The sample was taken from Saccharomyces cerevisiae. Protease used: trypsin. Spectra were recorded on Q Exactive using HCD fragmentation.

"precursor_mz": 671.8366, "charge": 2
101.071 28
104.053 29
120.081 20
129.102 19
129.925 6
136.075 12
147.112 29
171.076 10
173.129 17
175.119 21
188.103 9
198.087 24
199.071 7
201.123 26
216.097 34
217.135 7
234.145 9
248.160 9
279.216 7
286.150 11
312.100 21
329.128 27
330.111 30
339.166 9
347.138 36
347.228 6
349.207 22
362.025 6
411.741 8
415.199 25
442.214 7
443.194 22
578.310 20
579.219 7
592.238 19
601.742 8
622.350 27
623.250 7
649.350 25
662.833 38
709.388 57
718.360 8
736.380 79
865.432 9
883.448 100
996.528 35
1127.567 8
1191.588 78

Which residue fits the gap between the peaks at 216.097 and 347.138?
Gap of 131.041 observed, consistent with residue mass 131.040 for methionine (M).

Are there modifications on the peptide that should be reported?
No modification to report.

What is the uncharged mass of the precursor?
In daltons, 1341.659, from (m/z − 1.00728) × 2.

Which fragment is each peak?
147.112 (y1), 248.160 (y2), 349.207 (y3), 578.310 (y5), 649.350 (y6), 736.380 (y7), 883.448 (y8), 996.528 (y9), 1127.567 (y10), 216.097 (b2), 347.138 (b3), 129.102 (y1-H2O), 865.432 (y8-H2O), 198.087 (b2-H2O), 199.071 (b2-NH3), 329.128 (b3-H2O), 330.111 (b3-NH3), 442.214 (b4-H2O), 443.194 (b4-NH3), 101.071 (a1), 188.103 (a2), 662.833 (p-H2O²⁺), 104.053 (immonium M), 120.081 (immonium F)

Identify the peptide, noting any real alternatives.
QSMLFSATQTTK [99%]